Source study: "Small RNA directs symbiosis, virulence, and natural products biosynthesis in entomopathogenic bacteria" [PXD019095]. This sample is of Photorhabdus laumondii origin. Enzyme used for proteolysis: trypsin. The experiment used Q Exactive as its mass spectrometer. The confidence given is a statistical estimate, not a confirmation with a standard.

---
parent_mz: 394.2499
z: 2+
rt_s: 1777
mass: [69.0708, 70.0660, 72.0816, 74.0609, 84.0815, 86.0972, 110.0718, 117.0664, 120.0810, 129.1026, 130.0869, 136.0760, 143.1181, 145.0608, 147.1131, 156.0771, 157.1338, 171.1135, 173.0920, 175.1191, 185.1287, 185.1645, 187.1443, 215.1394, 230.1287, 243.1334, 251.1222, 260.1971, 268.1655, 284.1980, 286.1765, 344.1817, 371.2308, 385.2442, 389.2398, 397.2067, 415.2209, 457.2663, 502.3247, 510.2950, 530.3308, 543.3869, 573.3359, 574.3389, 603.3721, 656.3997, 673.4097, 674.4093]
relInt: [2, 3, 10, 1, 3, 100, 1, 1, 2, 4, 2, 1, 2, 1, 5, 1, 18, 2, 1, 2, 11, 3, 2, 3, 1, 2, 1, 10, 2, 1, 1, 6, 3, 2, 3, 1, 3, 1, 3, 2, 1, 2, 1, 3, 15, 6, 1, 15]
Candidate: IATLELK
Probability correct: 99%
Alternative assignments: none
Mods: none
Formula: C36H66N8O11
Error: +0.2 ppm
Explained intensity: 83%
Bond coverage: 6 of 6
Source protein: Periplasmic chaperone PpiD (ppiD, A0A6L9JNT7)
Location: 195-201
Species: Photorhabdus laumondii
Residues the ladder does not order: none
Peak identities: 74.0609 imm T; 84.0815 imm K-NH3; 86.0972 imm L/I; 129.1026 y1-H2O; 130.0869 y1-NH3; 147.1131 y1; 157.1338 a2; 173.0920 internal AT; 185.1287 b2; 187.1443 internal TL-CO; 215.1394 internal TL; 243.1334 internal LE; 260.1971 y2; 268.1655 b3-H2O; 286.1765 b3; 344.1817 internal TLE; 371.2308 y3-H2O; 385.2442 parent-H2O 2+; 389.2398 y3; 415.2209 internal ATLE; 457.2663 internal TLEL; 502.3247 y4; 510.2950 b5-H2O; 603.3721 y5; 656.3997 y6-H2O; 674.4093 y6